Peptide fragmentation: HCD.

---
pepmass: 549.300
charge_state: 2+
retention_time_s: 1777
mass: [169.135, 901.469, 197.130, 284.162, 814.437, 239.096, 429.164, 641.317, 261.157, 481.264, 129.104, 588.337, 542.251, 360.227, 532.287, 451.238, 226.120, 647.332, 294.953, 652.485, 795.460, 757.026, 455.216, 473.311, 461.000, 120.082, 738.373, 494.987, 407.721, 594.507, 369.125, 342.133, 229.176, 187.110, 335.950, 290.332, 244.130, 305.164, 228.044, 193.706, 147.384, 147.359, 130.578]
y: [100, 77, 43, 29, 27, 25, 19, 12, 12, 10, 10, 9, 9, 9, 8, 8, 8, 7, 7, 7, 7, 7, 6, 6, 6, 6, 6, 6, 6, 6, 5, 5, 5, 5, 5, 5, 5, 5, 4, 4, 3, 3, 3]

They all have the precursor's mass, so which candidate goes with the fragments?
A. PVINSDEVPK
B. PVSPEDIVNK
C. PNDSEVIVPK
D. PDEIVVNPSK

B fits best.

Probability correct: 0.99
Fragment annotation: [(129.104, "y1-H2O+"), (169.135, "a2+"), (187.110, "internal VS"), (197.130, "b2+"), (244.130, "y2-NH3+"), (261.157, "y2+"), (284.162, "b3+"), (342.133, "internal PED"), (360.227, "y3+"), (407.721, "y7++"), (429.164, "internal SPED"), (451.238, "y8++"), (455.216, "internal PEDI"), (473.311, "y4+"), (588.337, "y5+"), (738.373, "b7+"), (814.437, "y7+"), (901.469, "y8+")]